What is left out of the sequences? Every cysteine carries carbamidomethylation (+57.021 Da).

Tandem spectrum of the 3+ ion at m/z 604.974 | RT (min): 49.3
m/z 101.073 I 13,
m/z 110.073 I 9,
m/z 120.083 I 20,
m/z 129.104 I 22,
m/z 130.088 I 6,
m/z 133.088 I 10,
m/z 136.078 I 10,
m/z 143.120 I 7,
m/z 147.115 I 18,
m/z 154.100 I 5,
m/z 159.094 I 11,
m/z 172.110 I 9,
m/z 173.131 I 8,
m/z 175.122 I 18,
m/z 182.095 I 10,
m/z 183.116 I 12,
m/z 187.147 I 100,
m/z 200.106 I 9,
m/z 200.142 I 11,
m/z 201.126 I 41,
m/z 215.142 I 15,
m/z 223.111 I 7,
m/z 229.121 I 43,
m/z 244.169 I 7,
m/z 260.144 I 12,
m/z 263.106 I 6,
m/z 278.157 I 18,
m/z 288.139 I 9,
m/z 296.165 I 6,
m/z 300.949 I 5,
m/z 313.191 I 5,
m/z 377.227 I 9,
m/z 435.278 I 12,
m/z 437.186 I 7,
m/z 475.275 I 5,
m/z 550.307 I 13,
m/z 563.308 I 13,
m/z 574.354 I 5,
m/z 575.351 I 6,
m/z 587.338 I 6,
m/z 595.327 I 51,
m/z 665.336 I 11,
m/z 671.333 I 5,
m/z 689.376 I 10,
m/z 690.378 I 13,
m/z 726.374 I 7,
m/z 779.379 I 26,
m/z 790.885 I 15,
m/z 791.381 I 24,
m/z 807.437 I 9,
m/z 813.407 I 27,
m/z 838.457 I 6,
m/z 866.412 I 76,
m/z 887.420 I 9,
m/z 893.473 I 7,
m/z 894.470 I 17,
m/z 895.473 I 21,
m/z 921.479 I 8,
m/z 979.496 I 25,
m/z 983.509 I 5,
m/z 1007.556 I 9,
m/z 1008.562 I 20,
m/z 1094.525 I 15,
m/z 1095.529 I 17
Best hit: TIQEKDDGISYWVMK
How sure: high, 99%
Mods: none
Elemental formula: C81H125N19O26S
Share of listed intensity explained: 35%
Bond coverage: 10 of 14
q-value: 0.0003
Observed mass: 1811.900 Da
Order taken from the database: T1-I2, Q3-E4, K5-D7
Interpreted peaks:
101.073,imm(Q)
129.104,y1-H2O
130.088,y1-NH3
136.078,imm(Y)
147.115,y1
159.094,imm(W)
187.147,a2
215.142,b2
260.144,y2-H2O
278.157,y2
377.227,y3
437.186,SYW internal
563.308,y4
671.333,y11++
726.374,y5
790.885,y13-H2O++
791.381,y13-NH3++
813.407,y6
887.420,b8
983.509,y8
Probable co-eluting peptide: LDISNDDFIR (2+), giving y1 175.122, b2 229.121, y3 435.278, y4 550.307, y5 665.336, y6 779.379, y7 866.412, y8 979.496, y9 1094.525

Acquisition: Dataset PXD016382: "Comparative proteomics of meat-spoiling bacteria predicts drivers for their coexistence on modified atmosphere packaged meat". The sample: material: bacterial cells; medium: meat simulation medium; time: exponential growth phase. Proteolytic enzyme: trypsin. Mass spectrometer Q Exactive HF-X, fragmentation HCD.